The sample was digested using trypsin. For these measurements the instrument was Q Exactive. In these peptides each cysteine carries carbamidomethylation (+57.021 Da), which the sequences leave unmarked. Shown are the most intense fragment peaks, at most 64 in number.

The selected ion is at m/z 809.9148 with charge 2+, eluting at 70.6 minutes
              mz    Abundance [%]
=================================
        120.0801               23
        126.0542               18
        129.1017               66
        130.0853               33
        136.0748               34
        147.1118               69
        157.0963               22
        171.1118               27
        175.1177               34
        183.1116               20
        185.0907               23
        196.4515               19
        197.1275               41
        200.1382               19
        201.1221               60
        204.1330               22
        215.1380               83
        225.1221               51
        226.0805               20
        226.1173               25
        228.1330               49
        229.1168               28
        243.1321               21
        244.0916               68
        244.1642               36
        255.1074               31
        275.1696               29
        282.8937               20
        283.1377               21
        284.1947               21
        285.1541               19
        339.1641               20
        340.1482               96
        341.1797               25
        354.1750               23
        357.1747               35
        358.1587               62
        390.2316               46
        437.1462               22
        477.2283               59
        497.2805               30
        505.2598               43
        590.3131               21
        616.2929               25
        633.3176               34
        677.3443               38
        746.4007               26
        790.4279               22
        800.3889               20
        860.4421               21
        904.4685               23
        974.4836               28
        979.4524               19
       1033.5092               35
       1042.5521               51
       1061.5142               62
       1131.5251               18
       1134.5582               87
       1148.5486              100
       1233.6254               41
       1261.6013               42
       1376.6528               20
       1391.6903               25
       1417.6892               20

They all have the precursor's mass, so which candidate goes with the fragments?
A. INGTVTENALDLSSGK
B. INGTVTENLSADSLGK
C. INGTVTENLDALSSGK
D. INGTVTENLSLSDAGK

D, namely INGTVTENLSLSDAGK. b and y ion matches: 10 for A, 12 for B, 11 for C and 14 for D.

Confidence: secure
Ion assignments: 129.1017 y1-H2O, 130.0853 y1-NH3, 147.1118 y1, 200.1382 a2, 204.1330 y2, 228.1330 b2, 244.0916 int DAG, 275.1696 y3, 285.1541 b3, 339.1641 int ENL-H2O, 357.1747 int ENL, 477.2283 y5, 590.3131 y6, 677.3443 y7, 790.4279 y8, 904.4685 y9, 1033.5092 y10, 1134.5582 y11, 1233.6254 y12, 1391.6903 y14